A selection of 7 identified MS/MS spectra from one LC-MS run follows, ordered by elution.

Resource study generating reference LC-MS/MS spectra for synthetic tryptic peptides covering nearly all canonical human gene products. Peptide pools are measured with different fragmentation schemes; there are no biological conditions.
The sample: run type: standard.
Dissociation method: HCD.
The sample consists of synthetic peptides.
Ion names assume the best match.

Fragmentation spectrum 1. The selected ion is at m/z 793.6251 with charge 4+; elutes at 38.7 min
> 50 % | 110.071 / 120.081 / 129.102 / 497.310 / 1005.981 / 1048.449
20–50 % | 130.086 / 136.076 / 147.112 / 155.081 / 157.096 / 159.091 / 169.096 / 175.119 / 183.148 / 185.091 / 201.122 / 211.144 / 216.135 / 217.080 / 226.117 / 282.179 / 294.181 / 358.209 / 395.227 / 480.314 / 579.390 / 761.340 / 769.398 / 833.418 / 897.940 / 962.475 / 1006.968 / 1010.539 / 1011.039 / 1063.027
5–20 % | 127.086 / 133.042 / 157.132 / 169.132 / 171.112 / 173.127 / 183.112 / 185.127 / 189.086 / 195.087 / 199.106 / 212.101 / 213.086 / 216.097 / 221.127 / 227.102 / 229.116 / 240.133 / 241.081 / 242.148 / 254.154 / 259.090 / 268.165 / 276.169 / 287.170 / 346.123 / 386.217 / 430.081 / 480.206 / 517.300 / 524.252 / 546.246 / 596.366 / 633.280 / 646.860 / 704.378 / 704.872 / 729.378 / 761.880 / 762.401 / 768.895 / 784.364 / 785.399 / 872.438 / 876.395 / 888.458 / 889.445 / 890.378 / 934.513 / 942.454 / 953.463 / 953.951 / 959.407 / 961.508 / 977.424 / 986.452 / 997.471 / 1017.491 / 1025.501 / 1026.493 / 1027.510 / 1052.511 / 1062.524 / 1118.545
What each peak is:
m/z 120.081: immonium F
m/z 129.102: y1-H2O
m/z 130.086: y1-NH3
m/z 133.042: immonium C(cam)
m/z 147.112: y1
m/z 159.091: immonium W
m/z 183.112: b2-NH3
m/z 276.169: y2-H2O
m/z 294.181: y2
m/z 346.123: int SEE
m/z 386.217: b3
m/z 395.227: y3
m/z 480.206: b8-H2O 2+
m/z 546.246: b4
m/z 633.280: b5
m/z 646.860: y11 2+
m/z 704.378: y12 2+
m/z 761.340: b6
m/z 768.895: y13 2+
m/z 769.398: y13 2+ iso1
m/z 833.418: y14 2+
m/z 890.378: b7
m/z 897.940: y15 2+
m/z 934.513: y8
m/z 953.463: y16-H2O 2+
m/z 953.951: y16-NH3 2+
m/z 959.407: b8-H2O
m/z 962.475: y16 2+
m/z 977.424: b8
m/z 997.471: y17-NH3 2+
m/z 1005.981: y17 2+
m/z 1048.449: b9
m/z 1062.524: y18 2+
m/z 1063.027: y18 2+ iso1
Peptide call: KAWC[Carbamidomethyl]SQESALSEEEEDTTRPLETVTFK 99%
Modified residues: carbamidomethylation on C4
Share of listed intensity explained: 41%

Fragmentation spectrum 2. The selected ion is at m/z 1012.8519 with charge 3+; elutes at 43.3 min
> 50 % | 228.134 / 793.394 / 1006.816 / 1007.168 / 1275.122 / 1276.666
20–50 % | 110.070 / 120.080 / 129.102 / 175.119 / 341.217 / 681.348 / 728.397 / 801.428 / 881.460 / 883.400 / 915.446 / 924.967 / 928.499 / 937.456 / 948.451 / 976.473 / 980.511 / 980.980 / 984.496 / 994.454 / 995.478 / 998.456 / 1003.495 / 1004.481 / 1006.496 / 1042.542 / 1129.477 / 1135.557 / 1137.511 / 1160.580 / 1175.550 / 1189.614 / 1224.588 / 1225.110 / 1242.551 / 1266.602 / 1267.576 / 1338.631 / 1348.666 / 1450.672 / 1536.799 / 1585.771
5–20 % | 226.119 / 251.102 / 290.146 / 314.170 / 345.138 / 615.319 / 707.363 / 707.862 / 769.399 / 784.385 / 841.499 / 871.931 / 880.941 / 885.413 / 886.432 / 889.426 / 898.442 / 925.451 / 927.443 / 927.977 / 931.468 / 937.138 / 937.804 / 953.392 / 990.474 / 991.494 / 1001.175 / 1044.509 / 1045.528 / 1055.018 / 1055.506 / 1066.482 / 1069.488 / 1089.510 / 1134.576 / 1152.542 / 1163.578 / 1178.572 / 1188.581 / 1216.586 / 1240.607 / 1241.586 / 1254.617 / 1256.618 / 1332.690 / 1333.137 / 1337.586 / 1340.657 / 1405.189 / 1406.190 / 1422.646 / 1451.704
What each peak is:
m/z 110.070: immonium H
m/z 120.080: immonium F
m/z 175.119: y1
m/z 228.134: b2
m/z 341.217: b3
m/z 615.319: y5
m/z 707.363: y12 2+
m/z 707.862: y12 2+ iso1
m/z 728.397: y6
m/z 841.499: y7
m/z 871.931: b15-H2O 2+
m/z 880.941: b15 2+
m/z 915.446: b16-H2O 2+
m/z 937.138: y24 3+
m/z 1007.168: precursor-NH3 3+
m/z 1055.018: b18 2+
m/z 1089.510: b19-H2O 2+
m/z 1160.580: y20 2+
m/z 1189.614: y10
m/z 1224.588: y21 2+
m/z 1266.602: y22-NH3 2+
m/z 1275.122: y22 2+
m/z 1276.666: y11
m/z 1348.666: y23 2+
m/z 1405.189: y24 2+
m/z 1536.799: b13
Peptide call: LNLFTQSNSRVFESHSFNSILNQPTR 99%
Modified residues: none
Share of listed intensity explained: 31%

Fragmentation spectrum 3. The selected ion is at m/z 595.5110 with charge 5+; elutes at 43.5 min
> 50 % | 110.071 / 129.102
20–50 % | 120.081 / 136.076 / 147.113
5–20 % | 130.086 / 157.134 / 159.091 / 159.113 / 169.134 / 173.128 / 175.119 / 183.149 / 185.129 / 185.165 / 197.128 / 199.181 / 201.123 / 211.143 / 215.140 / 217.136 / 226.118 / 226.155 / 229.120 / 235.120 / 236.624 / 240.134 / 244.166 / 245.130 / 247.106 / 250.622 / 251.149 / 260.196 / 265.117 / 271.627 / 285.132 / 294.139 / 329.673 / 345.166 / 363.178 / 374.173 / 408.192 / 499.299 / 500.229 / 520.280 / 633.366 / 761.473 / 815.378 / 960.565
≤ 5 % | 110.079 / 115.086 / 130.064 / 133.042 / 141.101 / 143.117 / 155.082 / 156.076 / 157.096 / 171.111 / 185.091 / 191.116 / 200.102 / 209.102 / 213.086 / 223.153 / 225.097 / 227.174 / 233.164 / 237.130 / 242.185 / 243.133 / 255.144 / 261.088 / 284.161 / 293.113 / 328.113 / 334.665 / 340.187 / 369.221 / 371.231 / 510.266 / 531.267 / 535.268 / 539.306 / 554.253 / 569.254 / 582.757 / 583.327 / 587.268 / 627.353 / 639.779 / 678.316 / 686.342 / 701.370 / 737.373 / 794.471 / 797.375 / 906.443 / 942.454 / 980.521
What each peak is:
m/z 110.071: immonium H
m/z 129.102: y1-H2O
m/z 130.086: y1-NH3
m/z 136.076: immonium Y
m/z 147.113: y1
m/z 157.134: int LA-CO
m/z 173.128: int SL-CO
m/z 185.129: int LA
m/z 200.102: int AQ
m/z 201.123: int SL
m/z 215.140: int EL-CO
m/z 217.136: int LM-CO
m/z 223.153: int IH-CO
m/z 225.097: int HS
m/z 226.118: int PQ
m/z 229.120: int VE
m/z 235.120: b2
m/z 242.185: y2-H2O
m/z 243.133: int EL
m/z 245.130: int LM
m/z 250.622: b4 2+
m/z 251.149: int IH
m/z 260.196: y2
m/z 261.088: int ME
m/z 265.117: int EY-CO
m/z 285.132: b5-H2O 2+
m/z 293.113: int EY
m/z 294.139: b5 2+
m/z 334.665: b6-H2O 2+
m/z 345.166: b3-H2O
m/z 363.178: b3
m/z 371.231: y3-H2O
m/z 374.173: int LME
m/z 408.192: b7 2+
m/z 500.229: b4
m/z 520.280: y4
m/z 554.253: b9 2+
m/z 569.254: b5-H2O
m/z 582.757: b10 2+
m/z 587.268: b5
m/z 633.366: y5
m/z 639.779: b11 2+
m/z 678.316: int PQHSVE
m/z 686.342: b6
m/z 761.473: y6
m/z 797.375: b7-H2O
m/z 815.378: b7
m/z 906.443: b16-H2O 2+
m/z 942.454: b17-NH3 2+
m/z 960.565: y8
Peptide call: HPQHSVEYEGNIHTSLAIAQKLMELK 99%
Modified residues: none
Share of listed intensity explained: 61%

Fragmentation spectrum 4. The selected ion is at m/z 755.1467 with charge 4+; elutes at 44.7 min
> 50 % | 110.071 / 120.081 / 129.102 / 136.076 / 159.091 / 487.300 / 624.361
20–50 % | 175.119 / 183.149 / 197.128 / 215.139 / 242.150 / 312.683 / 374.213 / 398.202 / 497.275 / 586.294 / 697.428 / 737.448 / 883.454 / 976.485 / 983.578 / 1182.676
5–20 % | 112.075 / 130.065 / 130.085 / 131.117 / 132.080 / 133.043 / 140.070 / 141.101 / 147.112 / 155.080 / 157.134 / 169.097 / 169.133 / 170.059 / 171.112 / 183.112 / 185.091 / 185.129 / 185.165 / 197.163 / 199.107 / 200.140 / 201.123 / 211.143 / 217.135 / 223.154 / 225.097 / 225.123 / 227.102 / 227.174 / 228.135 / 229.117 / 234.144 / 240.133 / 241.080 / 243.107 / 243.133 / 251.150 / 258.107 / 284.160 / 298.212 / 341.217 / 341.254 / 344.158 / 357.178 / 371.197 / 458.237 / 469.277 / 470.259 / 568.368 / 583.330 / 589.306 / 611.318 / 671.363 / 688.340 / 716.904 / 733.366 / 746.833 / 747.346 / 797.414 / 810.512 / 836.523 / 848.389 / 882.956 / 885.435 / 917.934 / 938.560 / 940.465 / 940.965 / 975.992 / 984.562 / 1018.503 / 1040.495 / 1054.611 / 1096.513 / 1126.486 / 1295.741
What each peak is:
m/z 110.071: immonium H
m/z 120.081: immonium F
m/z 133.043: immonium C(cam)
m/z 175.119: y1
m/z 211.143: b2-NH3
m/z 312.683: y5 2+
m/z 341.217: int VIQ
m/z 341.254: b3
m/z 357.178: int QVE
m/z 374.213: y3
m/z 470.259: int IQVE
m/z 487.300: y4
m/z 583.330: y10-NH3 2+
m/z 624.361: y5
m/z 697.428: b6
m/z 716.904: y12 2+
m/z 737.448: y6
m/z 810.512: b7
m/z 836.523: y7
m/z 882.956: y15 2+
m/z 883.454: y15 2+ iso1
m/z 938.560: b8
m/z 940.465: y16 2+
m/z 940.965: y16 2+ iso1
m/z 975.992: y17 2+
m/z 976.485: y17 2+ iso1
m/z 983.578: y8
m/z 1040.495: y18 2+
m/z 1054.611: y9
m/z 1182.676: y10
m/z 1295.741: y11
Peptide call: KVIQVELQEADGDC[Carbamidomethyl]HLQAFVLHLAQR 99%
Modified residues: carbamidomethylation on C14
Share of listed intensity explained: 40%

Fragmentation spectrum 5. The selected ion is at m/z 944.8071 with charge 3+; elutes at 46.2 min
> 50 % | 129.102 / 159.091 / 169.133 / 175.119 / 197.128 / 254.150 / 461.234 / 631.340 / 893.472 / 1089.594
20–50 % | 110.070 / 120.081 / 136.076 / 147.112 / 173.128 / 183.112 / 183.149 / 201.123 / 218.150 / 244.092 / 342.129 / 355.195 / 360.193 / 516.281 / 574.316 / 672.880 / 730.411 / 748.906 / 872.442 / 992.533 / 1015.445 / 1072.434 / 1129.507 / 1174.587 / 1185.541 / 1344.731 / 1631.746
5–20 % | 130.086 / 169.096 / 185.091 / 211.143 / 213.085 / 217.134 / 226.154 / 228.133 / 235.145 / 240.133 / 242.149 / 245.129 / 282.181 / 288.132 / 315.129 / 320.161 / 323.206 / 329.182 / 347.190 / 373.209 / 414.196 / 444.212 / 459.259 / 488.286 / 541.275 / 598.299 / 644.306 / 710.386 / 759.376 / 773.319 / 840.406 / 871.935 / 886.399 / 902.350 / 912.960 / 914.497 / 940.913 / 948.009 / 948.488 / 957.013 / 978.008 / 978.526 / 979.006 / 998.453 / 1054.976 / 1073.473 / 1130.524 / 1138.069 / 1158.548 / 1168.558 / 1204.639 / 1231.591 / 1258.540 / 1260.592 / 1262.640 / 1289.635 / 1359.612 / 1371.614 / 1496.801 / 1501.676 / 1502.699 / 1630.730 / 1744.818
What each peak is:
m/z 129.102: y1-H2O
m/z 130.086: y1-NH3
m/z 136.076: immonium Y
m/z 147.112: y1
m/z 159.091: immonium W
m/z 173.128: a2
m/z 183.112: b2-H2O
m/z 201.123: b2
m/z 218.150: y2
m/z 254.150: b3-H2O
m/z 315.129: int NEA
m/z 320.161: int YVG
m/z 329.182: y3-H2O
m/z 342.129: int PDE
m/z 347.190: y3
m/z 355.195: b4-H2O
m/z 360.193: int PVY
m/z 373.209: b4
m/z 414.196: int GINE
m/z 444.212: y4-NH3
m/z 459.259: int PVYV
m/z 461.234: y4
m/z 516.281: int PVYVG
m/z 541.275: b5-H2O
m/z 574.316: y5
m/z 598.299: b6-H2O
m/z 631.340: y6
m/z 730.411: y7
m/z 893.472: y8
m/z 992.533: y9
m/z 1089.594: y10
m/z 1185.541: b11-NH3
m/z 1501.676: b14
m/z 1630.730: b15
m/z 1631.746: b15 iso1
Peptide call: LSATWGISDRDSPDELPVYVGINEAK 99%
Modified residues: none
Share of listed intensity explained: 48%

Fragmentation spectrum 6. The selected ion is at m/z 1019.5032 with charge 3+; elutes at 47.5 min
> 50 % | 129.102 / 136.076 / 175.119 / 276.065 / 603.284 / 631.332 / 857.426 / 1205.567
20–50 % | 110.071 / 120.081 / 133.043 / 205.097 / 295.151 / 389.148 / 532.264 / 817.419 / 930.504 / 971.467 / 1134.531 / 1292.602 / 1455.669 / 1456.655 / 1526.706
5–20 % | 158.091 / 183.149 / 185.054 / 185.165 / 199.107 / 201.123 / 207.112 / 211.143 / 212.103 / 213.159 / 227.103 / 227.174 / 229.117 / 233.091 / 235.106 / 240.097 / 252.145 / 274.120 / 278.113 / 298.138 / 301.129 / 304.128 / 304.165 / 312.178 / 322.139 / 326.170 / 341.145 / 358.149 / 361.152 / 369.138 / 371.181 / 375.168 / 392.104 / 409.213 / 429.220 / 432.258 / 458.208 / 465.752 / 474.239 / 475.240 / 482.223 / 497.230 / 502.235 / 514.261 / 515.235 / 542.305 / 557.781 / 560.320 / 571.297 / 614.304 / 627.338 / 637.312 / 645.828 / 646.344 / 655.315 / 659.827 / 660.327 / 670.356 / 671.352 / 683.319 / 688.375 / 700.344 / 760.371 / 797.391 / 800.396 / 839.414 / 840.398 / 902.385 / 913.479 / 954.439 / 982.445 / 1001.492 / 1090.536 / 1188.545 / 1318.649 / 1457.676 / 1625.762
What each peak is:
m/z 110.071: immonium H
m/z 120.081: immonium F
m/z 133.043: immonium C(cam)
m/z 136.076: immonium Y
m/z 158.091: y1-NH3
m/z 175.119: y1
m/z 185.165: int LV-CO
m/z 199.107: int PE-CO
m/z 201.123: int DI-CO
m/z 205.097: b2
m/z 207.112: int AY-CO
m/z 212.103: int NP
m/z 213.159: int LV
m/z 227.103: int PE
m/z 227.174: int IL
m/z 229.117: int DI
m/z 235.106: int AY
m/z 274.120: int LC[Carbamidomethyl]
m/z 276.065: int C[Carbamidomethyl]D
m/z 278.113: int YN
m/z 295.151: y2-NH3
m/z 301.129: int YH
m/z 304.128: int AYS-H2O
m/z 304.165: b3
m/z 312.178: y2
m/z 322.139: int AYS
m/z 326.170: int PEV
m/z 341.145: int NPE
m/z 358.149: int GYH
m/z 375.168: int YNP
m/z 389.148: int LC[Carbamidomethyl]D
m/z 409.213: b7 2+
m/z 429.220: y7 2+
m/z 432.258: b4
m/z 458.208: y3-NH3
m/z 465.752: b8 2+
m/z 475.240: y3
m/z 502.235: int LC[Carbamidomethyl]DI
m/z 514.261: int KQQE
m/z 515.235: y4-NH3
m/z 532.264: y4
m/z 542.305: b5-H2O
m/z 560.320: b5
m/z 603.284: b10 2+
m/z 614.304: y5-NH3
m/z 631.332: y5
m/z 659.827: b11 2+
m/z 660.327: b11 2+ iso1
m/z 671.352: b6-NH3
m/z 683.319: int PEVGYH
m/z 688.375: b6
m/z 760.371: y6
m/z 800.396: b7-NH3
m/z 817.419: b7
m/z 839.414: y7-H2O
m/z 840.398: y7-NH3
m/z 857.426: y7
m/z 913.479: b8-NH3
m/z 930.504: b8
m/z 954.439: y8-NH3
m/z 971.467: y8
m/z 1090.536: b9
m/z 1134.531: y9
m/z 1188.545: b10-NH3
m/z 1205.567: b10
m/z 1292.602: y11
m/z 1318.649: b11
m/z 1455.669: y12
m/z 1526.706: y13
m/z 1625.762: y14
Peptide call: FGVKQQELC[Carbamidomethyl]DILVAYSAYNPEVGYHR 99%
Modified residues: carbamidomethylation on C9
Share of listed intensity explained: 80%

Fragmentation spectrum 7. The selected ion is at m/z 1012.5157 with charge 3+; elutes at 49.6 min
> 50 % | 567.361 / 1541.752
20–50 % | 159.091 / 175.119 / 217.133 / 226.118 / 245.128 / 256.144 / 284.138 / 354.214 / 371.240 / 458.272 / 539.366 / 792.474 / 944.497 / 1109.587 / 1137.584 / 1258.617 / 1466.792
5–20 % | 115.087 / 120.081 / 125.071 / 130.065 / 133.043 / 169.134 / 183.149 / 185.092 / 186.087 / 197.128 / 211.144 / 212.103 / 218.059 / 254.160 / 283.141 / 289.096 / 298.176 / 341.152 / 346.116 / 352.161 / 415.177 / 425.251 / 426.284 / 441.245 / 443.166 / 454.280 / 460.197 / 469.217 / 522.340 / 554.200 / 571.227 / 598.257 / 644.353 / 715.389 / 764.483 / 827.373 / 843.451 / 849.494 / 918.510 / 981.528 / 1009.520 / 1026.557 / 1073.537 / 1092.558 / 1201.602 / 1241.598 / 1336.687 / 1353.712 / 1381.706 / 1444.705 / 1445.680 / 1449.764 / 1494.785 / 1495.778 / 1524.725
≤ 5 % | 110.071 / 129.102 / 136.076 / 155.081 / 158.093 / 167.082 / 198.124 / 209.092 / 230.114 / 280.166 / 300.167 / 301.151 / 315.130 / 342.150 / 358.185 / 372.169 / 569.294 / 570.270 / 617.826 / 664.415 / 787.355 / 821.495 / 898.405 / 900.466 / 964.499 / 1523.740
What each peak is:
m/z 120.081: immonium F
m/z 133.043: immonium C(cam)
m/z 158.093: y1-NH3
m/z 159.091: immonium W
m/z 167.082: int PS-H2O
m/z 169.134: int PV-CO
m/z 175.119: y1
m/z 183.149: int LP-CO
m/z 185.092: int PS
m/z 186.087: int QG
m/z 197.128: int PV
m/z 198.124: int PQ-CO
m/z 211.144: int LP
m/z 212.103: int TQ-H2O
m/z 217.133: int PF-CO
m/z 218.059: int GC[Carbamidomethyl]
m/z 226.118: int PQ
m/z 230.114: int TQ
m/z 245.128: int PF
m/z 254.160: b2
m/z 256.144: int PW-CO
m/z 280.166: int PSL-H2O
m/z 283.141: int PQG
m/z 284.138: int PW
m/z 289.096: int C[Carbamidomethyl]Q
m/z 298.176: int PSL
m/z 301.151: int TQA
m/z 315.130: int GQE
m/z 346.116: int QGC[Carbamidomethyl]
m/z 354.214: y3-NH3
m/z 371.240: y3
m/z 372.169: int WGQ
m/z 425.251: b8 2+
m/z 426.284: a4
m/z 441.245: y4-NH3
m/z 454.280: b4
m/z 458.272: y4
m/z 469.217: int PWGQ
m/z 539.366: a5
m/z 567.361: b5
m/z 569.294: b10 2+
m/z 571.227: int PQGC[Carbamidomethyl]Q
m/z 617.826: b11 2+
m/z 644.353: y5
m/z 664.415: b6
m/z 715.389: y6
m/z 764.483: a7
m/z 792.474: b7
m/z 821.495: a8
m/z 843.451: y7
m/z 849.494: b8
m/z 944.497: y8
m/z 981.528: a9
m/z 1009.520: b9
m/z 1073.537: y9
m/z 1109.587: a10
m/z 1137.584: b10
m/z 1201.602: y10
m/z 1241.598: y11-NH3
m/z 1258.617: y11
m/z 1353.712: a12
m/z 1381.706: b12
m/z 1444.705: y12
m/z 1466.792: a13
m/z 1494.785: b13
m/z 1495.778: b13 iso1
m/z 1523.740: y13-H2O
m/z 1524.725: y13-NH3
m/z 1541.752: y13
Peptide call: RPSLLPQGC[Carbamidomethyl]QPFLPWGQETQAWSPVR 99%
Modified residues: carbamidomethylation on C9
Share of listed intensity explained: 83%